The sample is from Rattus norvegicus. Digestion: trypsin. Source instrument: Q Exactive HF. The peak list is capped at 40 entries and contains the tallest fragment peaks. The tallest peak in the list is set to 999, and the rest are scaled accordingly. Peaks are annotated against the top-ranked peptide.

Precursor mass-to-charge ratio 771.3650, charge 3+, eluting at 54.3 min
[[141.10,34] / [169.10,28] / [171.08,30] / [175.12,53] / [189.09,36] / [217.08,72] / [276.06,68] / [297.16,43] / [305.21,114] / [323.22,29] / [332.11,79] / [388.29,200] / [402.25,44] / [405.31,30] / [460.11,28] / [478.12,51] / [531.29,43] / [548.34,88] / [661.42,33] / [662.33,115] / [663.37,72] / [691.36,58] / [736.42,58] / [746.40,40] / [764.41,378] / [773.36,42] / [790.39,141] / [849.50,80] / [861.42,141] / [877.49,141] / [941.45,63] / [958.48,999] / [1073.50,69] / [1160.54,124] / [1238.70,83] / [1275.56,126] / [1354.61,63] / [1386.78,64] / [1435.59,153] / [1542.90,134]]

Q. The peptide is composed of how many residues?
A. Peptide length = 17 residues.

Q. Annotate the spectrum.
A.
141.10	internal PA-CO
169.10	internal PA
175.12	y1
189.09	a2
217.08	b2
276.06	internal C[Carbamidomethyl]D
297.16	internal PAQ
305.21	cleaved tag
332.11	b3
402.25	y3
478.12	internal C[Carbamidomethyl]DSD
531.29	y4
548.34	internal DK[TMTpro]
661.42	internal DK[TMTpro]I
662.33	y5
663.37	internal DDK[TMTpro]
736.42	a4
746.40	b4-H2O
764.41	b4
773.36	y6-NH3
790.39	y6
849.50	a5
861.42	y7
877.49	b5
941.45	y8-NH3
958.48	y8
1073.50	y9
1160.54	y10
1275.56	y11
1354.61	b9
1435.59	y12

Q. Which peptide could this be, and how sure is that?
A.
1. TDDK[TMTpro]IC[Carbamidomethyl]DSDPAQMENIR [high, 99%]